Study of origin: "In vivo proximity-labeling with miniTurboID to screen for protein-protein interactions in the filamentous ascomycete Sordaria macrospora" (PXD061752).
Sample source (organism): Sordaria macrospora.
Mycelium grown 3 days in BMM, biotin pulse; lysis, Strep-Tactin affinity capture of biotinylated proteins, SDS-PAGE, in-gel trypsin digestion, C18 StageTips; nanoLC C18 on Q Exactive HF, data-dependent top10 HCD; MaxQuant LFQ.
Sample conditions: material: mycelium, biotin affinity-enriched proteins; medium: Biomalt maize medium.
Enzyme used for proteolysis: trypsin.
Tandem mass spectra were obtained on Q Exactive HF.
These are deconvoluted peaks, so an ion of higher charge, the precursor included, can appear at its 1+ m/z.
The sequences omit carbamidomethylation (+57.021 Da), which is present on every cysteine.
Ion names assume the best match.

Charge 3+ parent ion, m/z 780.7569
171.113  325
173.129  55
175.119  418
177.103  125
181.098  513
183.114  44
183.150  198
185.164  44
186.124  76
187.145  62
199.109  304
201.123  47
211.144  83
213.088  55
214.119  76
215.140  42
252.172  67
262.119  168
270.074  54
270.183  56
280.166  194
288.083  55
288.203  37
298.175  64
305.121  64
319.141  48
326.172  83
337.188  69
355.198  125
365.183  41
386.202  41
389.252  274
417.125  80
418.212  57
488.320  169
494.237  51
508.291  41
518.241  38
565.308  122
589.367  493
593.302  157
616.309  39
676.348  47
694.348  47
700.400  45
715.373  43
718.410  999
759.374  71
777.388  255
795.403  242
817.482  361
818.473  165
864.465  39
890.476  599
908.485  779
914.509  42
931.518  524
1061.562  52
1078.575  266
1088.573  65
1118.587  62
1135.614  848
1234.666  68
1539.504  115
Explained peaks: 175.119 (y1 +R) | 288.203 (y2 +L) | 389.252 (y3 +T) | 488.320 (y4 +V) | 589.367 (y5 +T) | 718.410 (y6 +E) | 817.482 (y7 +V) | 931.518 (y8 +N) | 1135.614 (y10 +GF) | 494.237 (b4) | 593.302 (b5 +V) | 694.348 (b6 +T) | 795.403 (b7 +T) | 908.485 (b8 +I) | 186.124 (y3-H2O^2+) | 700.400 (y6-H2O) | 1061.562 (y9-NH3) | 1118.587 (y10-NH3) | 676.348 (b6-H2O) | 777.388 (b7-H2O) | 890.476 (b8-H2O) | 1088.573 (b10-H2O) | 565.308 (a5) | 171.113 (int(PT-CO)) | 173.129 (int(VT-CO)) | 181.098 (int(PT-H2O)) | 183.114 (int(VT-H2O)) | 183.150 (int(IP-CO)) | 187.145 (int(TI-CO)) | 199.109 (int(PT)) | 201.123 (int(VT)) | 211.144 (int(IP)) | 214.119 (int(NV)) | 215.140 (int(TI)) | 262.119 (int(FN)) | 280.166 (int(PTV-H2O)) | 298.175 (int(PTV)) | 319.141 (int(GFN)) | 355.198 (int(PTVG)) | 418.212 (int(VGFN)) | 616.309 (int(PTVGFN))
Rank 1: LQDHVTTIPTVGFNVETVTLR (0.99)
Mods: none
Chemical formula: C104H170N28O33
Calculated mass: 2339.2485 Da
Backbone bonds with an ion: 14 of 20
Protein: ADP-ribosylation factor 6 (SMACR_06922, A0A8S8ZYF3)
Neutral mass: 2339.249 Da
Order not shown by the fragments: L1-H4, P9-V11, G12-F13